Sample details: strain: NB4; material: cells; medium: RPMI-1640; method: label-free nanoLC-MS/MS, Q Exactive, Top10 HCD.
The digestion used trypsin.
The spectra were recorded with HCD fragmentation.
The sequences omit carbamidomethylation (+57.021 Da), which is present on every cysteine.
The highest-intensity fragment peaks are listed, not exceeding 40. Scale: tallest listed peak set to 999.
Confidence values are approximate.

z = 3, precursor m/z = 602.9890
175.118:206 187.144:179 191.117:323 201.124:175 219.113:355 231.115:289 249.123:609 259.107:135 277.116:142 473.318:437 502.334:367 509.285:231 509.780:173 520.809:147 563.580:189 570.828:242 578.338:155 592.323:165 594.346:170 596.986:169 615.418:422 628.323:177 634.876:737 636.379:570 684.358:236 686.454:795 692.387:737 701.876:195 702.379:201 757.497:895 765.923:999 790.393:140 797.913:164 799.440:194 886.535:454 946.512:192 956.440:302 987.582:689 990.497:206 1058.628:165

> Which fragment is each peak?
y12++ = 765.923, y11++ = 692.387, y10++ = 634.876, a2+ = 249.123, y5+ = 636.379, y4+ = 473.318, b8-H2O+ = 990.497, y6+ = 799.440, parent-H2O+++ = 596.986, y9++ = 578.338, b2+ = 277.116, b6-H2O+ = 790.393, b2-H2O+ = 259.107

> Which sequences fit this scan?
EFFDLRLSYYGLRK
Assignment confidence: secure
Could also be: none